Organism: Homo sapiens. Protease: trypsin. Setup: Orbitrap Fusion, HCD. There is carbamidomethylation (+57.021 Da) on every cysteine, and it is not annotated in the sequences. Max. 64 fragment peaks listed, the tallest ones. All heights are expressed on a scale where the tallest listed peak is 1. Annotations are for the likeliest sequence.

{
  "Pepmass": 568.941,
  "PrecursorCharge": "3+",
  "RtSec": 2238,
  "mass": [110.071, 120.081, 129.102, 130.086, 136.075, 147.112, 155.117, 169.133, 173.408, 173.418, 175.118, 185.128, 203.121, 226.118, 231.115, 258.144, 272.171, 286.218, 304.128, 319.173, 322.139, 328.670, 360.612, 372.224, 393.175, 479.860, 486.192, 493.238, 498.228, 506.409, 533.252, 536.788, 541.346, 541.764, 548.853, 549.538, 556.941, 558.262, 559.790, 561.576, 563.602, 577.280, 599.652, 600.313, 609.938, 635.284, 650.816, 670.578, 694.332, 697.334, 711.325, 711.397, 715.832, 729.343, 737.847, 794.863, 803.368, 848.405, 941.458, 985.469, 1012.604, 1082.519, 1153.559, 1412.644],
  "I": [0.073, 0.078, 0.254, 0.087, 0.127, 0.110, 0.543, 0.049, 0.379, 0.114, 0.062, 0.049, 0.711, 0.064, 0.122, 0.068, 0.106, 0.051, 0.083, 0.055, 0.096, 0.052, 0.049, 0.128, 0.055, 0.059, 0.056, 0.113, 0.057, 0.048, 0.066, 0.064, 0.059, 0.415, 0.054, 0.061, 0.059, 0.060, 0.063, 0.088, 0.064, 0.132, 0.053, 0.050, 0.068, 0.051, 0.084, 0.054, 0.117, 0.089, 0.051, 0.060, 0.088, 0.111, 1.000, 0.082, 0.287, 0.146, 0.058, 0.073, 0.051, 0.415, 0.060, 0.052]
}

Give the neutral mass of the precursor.
Taking the proton mass 1.00728 off the m/z and then multiplying by 3 gives 1703.801 Da.

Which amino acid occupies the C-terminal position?
Lysine, symbol K.

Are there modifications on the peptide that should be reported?
None.

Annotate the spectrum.
147.11 (y1+ +K) | 372.22 (y3+ +PQ) | 848.41 (y8+) | 985.47 (y9+ +H) | 493.24 (y9++) | 1082.52 (y10+ +P) | 541.76 (y10++) | 1153.56 (y11+ +A) | 577.28 (y11++) | 650.82 (y12++ +F) | 694.33 (y13++ +S) | 737.85 (y14++ +S) | 803.37 (y15++ +M) | 231.12 (b2+ +VM) | 129.10 (y1-H2O+) | 130.09 (y1-NH3+) | 258.14 (y2-NH3+) | 533.25 (y10-NH3++) | 794.86 (y15-NH3++) | 203.12 (a2+) | 226.12 (internal PQ) | 304.13 (internal SSF-H2O) | 322.14 (internal SSF) | 393.18 (internal SSFA) | 110.07 (imm(H)) | 120.08 (imm(F))

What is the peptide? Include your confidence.
VMSSFAPHNSSTSPQK
Reliability: high

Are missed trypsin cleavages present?
Count: 0.